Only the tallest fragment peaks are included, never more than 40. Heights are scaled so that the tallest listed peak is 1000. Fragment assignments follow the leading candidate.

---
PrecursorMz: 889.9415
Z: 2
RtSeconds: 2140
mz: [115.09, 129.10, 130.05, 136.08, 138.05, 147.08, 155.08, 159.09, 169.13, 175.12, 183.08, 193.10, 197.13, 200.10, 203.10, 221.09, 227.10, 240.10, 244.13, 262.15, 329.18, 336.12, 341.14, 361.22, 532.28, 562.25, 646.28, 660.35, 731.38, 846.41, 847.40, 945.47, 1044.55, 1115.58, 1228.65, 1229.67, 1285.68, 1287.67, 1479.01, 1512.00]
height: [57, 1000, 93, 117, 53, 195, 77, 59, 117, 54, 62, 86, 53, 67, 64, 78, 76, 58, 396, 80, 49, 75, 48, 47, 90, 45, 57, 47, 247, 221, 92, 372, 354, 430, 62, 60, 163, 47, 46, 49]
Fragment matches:
* 175.12 = y1
* 262.15 = y2
* 361.22 = y3
* 532.28 = y5
* 660.35 = y6
* 731.38 = y7
* 846.41 = y8
* 945.47 = y9
* 1044.55 = y10
* 1115.58 = y11
* 1228.65 = y12
* 1285.68 = y13
* 221.09 = b2
* 336.12 = b3
* 646.28 = b7-H2O
* 193.10 = a2
* 200.10 = internal-AQ
* 329.18 = internal-SAGL
* 136.08 = imm Y
Peptide: GYDSAGLAVVDAQGNVSR
P(correct): 0.99
Runners-up: none
Modified residues: none; Calculated monoisotopic mass: 1777.8595 Da; Precursor mass error: +5.0 ppm; Explained intensity: 50%; Bond coverage: 14 of 17

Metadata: The protease used was trypsin. Data were collected with HCD fragmentation on Q Exactive.